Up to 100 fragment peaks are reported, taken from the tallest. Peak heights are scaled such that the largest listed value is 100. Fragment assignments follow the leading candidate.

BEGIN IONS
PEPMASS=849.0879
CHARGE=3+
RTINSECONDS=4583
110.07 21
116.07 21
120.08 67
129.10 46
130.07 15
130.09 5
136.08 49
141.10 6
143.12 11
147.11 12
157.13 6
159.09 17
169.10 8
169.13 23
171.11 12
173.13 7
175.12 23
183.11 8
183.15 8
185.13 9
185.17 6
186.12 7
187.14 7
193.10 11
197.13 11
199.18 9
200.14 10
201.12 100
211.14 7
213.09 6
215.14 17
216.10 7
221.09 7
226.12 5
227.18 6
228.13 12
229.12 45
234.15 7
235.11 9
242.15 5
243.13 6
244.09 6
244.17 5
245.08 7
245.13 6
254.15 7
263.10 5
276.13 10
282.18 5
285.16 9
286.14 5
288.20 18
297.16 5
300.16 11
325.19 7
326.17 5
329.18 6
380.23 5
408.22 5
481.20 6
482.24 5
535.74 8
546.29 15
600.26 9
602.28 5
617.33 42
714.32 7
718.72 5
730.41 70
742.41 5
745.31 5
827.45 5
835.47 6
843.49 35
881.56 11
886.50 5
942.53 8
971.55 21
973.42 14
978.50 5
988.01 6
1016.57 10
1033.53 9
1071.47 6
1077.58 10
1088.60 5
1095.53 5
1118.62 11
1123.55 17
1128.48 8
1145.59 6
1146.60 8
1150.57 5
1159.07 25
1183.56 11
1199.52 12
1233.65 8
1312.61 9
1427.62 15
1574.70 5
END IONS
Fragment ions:
ion	m/z
F immonium	120.08
internal IA-CO	157.13
y1	175.12
internal PL-CO	183.15
internal IA	185.13
internal II-CO	199.18
a2	201.12
internal PL	211.14
internal DP	213.09
internal LE-CO	215.14
internal AGS	216.10
internal II	227.18
b2	229.12
internal DF-CO	235.11
internal QI	242.15
internal LE	243.13
internal ED	245.08
internal DF	263.10
internal FQ	276.13
y2	288.20
b3	300.16
internal DPL	326.17
internal IAGS	329.18
b10^2+	535.74
y4	546.29
internal PLEDF	602.28
y5	617.33
b13^2+	714.32
y6	730.41
y7	843.49
y8	971.55
b9	973.42
y9	1118.62
y19^2+	1123.55
y20^2+	1159.07
b11	1183.56
y10	1233.65
b12	1312.61
b13	1427.62
b14	1574.70
Leading candidate: DIAGSEERDPLEDFQIIAEELR, 0.99
Calculated monoisotopic mass: 2544.2344 Da | Precursor error: +2.9 ppm | Backbone bonds with an ion: 14 of 21 | Observed mass: 2544.242 Da | Residues whose order the peaks leave open: D1-I2, G4-D9

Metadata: Cleaved with trypsin. Setup: Orbitrap Exploris 480, HCD.